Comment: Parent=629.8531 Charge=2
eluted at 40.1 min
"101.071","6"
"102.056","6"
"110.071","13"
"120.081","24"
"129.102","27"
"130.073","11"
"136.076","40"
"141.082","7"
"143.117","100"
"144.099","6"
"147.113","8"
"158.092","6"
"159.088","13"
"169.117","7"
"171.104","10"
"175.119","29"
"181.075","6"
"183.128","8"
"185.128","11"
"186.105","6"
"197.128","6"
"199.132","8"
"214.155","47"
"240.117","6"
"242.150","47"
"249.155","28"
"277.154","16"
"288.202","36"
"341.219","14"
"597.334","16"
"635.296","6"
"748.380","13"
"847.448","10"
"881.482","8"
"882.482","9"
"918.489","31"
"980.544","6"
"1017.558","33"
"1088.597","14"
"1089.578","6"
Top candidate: [+57.0215]-IAVAVLEETTR 80%
Measured neutral mass: 1257.692 Da
Interpreted peaks:
"101.071","6" none
"102.056","6" E immonium
"110.071","13" none
"120.081","24" none
"129.102","27" none
"130.073","11" none
"136.076","40" none
"141.082","7" none
"143.117","100" a1
"144.099","6" none
"147.113","8" none
"158.092","6" y1-NH3
"159.088","13" none
"169.117","7" none
"171.104","10" none
"175.119","29" y1
"181.075","6" none
"183.128","8" none
"185.128","11" none
"186.105","6" none
"197.128","6" none
"199.132","8" none
"214.155","47" a2
"240.117","6" none
"242.150","47" b2
"249.155","28" none
"277.154","16" none
"288.202","36" none
"341.219","14" b3
"597.334","16" none
"635.296","6" y5
"748.380","13" y6
"847.448","10" y7
"881.482","8" none
"882.482","9" b8
"918.489","31" y8
"980.544","6" none
"1017.558","33" y9
"1088.597","14" y10
"1089.578","6" none

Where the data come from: Biological source: Homo sapiens. The digestion used trypsin. The mass spectrometer was Q Exactive.